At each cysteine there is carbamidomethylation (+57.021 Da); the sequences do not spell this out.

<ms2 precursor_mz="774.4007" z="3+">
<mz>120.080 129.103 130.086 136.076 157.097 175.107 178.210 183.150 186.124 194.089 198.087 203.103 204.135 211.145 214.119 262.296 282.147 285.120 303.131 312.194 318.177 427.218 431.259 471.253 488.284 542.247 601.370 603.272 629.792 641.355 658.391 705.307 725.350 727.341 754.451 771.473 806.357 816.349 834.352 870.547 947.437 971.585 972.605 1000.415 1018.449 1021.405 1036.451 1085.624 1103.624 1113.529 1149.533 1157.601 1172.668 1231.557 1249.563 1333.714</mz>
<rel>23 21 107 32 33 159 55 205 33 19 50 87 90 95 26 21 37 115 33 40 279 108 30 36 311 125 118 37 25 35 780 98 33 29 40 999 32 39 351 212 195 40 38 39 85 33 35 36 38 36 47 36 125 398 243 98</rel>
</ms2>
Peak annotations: [(204.135, "y2+"), (318.177, "y3+"), (431.259, "y4+"), (488.284, "y5+"), (601.370, "y6+"), (658.391, "y7+"), (771.473, "y8+"), (870.547, "y9+"), (971.585, "y10+"), (1085.624, "y11+"), (1172.668, "y12+"), (203.103, "b2+"), (1036.451, "b9+"), (1149.533, "b10+"), (129.103, "y1-H2O+"), (130.086, "y1-NH3+"), (186.124, "y2-H2O+"), (471.253, "y5-NH3+"), (641.355, "y7-NH3+"), (754.451, "y8-NH3+"), (282.147, "b3-H2O+"), (1018.449, "b9-H2O+"), (175.107, "a2+"), (183.150, "internal PI-CO"), (211.145, "internal PI"), (285.120, "internal SNT-H2O"), (303.131, "internal SNT"), (312.194, "internal TPI"), (427.218, "internal PITD"), (542.247, "internal PITDD"), (705.307, "internal PITDDY"), (136.076, "imm Y")]
Top candidate: TTPITDDYEISNTVLGLGINGK
Confidence: 99%
Other contenders: none
Formula: C101H165N25O37
Explained intensity: 70%
Bond coverage: 13 of 21
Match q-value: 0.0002

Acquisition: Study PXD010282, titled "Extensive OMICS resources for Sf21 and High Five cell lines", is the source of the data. Species listed for the study: Spodoptera frugiperda and Trichoplusia ni. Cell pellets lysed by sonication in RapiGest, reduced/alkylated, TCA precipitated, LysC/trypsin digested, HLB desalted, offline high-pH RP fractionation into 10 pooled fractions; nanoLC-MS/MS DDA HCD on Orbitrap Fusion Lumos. Conditions of this sample: strain: High Five; material: cells; extract: tryptic peptides, high pH reversed-phase prefractionated; method: MaxQuant Andromeda peak list, HCD FTMS. Digestion protease: trypsin. Processing: isotope clusters collapsed and converted to charge 1; other peaks left as measured.